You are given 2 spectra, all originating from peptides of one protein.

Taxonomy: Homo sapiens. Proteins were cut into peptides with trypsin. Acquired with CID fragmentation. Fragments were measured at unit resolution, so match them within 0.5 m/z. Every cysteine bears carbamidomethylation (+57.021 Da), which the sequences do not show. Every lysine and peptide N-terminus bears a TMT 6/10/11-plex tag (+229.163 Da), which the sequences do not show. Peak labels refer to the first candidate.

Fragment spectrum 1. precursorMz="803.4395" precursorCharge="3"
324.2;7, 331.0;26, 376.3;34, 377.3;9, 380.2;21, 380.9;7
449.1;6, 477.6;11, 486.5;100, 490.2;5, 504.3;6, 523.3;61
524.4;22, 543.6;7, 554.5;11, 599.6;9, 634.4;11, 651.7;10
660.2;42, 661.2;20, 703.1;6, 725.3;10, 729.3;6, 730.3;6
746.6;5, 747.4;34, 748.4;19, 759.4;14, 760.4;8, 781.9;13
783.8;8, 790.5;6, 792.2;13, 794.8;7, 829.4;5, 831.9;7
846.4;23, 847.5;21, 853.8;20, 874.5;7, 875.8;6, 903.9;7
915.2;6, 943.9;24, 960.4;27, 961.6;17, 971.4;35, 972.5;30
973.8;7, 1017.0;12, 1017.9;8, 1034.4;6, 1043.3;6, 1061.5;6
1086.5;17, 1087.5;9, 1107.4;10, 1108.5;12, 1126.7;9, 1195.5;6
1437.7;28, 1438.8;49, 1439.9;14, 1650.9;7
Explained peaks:
y1 +K 376.3
y2 +F 523.3
y3 +H 660.2
y4 +V 759.4
y4++ 380.2
y5 +D 874.5
y6 +P 971.4
y6++ 486.5
y7 +D 1086.5
y7++ 543.6
y9++ +SQ 651.7
y10++ +F 725.3
y11++ +N 781.9
y12++ +V 831.9
b2 +FL 490.2
b4 +GS 634.4
b5 +I 747.4
b6 +V 846.4
b8 +NF 1107.4
b11 +SQD 1437.7
b15++ 943.9
b5-H2O 729.3
b6-NH3 829.4
b8++ or y12+++ 554.5
b7 or y15++ 960.4
y1 isotope 377.3
y2 isotope 524.4
y3 isotope 661.2
b5 isotope 748.4
y4 isotope 760.4
y7 isotope 1087.5
Match: FLGSIVNFSQDPDVHFK
ID confidence: 99%

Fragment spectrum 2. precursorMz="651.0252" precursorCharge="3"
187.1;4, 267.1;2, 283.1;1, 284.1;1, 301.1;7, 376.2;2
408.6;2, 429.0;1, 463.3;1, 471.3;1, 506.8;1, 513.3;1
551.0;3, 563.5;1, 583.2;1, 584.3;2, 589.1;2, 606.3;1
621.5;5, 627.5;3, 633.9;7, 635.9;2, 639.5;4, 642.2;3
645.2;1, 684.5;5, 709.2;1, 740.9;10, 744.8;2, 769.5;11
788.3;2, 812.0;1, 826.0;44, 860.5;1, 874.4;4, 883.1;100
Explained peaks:
y2 +PA 187.1
y3 +N 301.1
y14++ 788.3
b8++ 627.5
b9++ +N 684.5
b10++ +L 740.9
b11++ +G 769.5
b12++ +I 826.0
b13++ +N 883.1
Match: FQEHLQLQNLGINPA
ID confidence: 99%

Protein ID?
Clathrin heavy chain 1 (CLTC, Q00610).